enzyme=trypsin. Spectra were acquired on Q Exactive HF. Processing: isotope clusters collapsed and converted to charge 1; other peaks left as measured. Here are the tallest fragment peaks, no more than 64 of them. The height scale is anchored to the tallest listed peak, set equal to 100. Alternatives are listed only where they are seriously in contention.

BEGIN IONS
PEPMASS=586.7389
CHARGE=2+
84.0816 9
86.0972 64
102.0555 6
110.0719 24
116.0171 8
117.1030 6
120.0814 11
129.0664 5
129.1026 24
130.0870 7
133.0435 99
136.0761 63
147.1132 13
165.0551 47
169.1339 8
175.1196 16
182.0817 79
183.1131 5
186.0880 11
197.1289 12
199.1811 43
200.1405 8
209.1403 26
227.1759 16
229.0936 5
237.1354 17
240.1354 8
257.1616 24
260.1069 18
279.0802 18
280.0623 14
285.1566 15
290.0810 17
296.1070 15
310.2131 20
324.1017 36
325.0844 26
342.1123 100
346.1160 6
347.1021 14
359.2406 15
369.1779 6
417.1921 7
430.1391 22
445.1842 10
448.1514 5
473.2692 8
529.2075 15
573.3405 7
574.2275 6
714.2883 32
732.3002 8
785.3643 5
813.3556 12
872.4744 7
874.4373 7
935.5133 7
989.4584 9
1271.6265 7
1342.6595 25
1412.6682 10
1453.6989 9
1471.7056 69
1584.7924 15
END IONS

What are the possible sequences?
AGGVC(+57.02)EGTVC(+57.02)Y, confident, 99%

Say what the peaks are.
102.0555  immonium E
129.0664  b2
133.0435  immonium C(cam)
136.0761  immonium Y
182.0817  y1
186.0880  b3
257.1616  a4
285.1566  b4
324.1017  y2-H2O
342.1123  y2
347.1021  internal-C(+57.02)EG
417.1921  a5
445.1842  b5
448.1514  internal-C(+57.02)EGT
574.2275  b6
714.2883  b8-H2O
732.3002  b8
813.3556  b9-H2O

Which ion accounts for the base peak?
The m/z 342.1123 peak is y2, meaning the last 2 residues (CY), charge 1+.

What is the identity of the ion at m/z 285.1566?
The annotation at m/z 285.1566 is b4, which stands for the first 4 residues (AGGV), charge 1+.

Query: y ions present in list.
y1 and y2.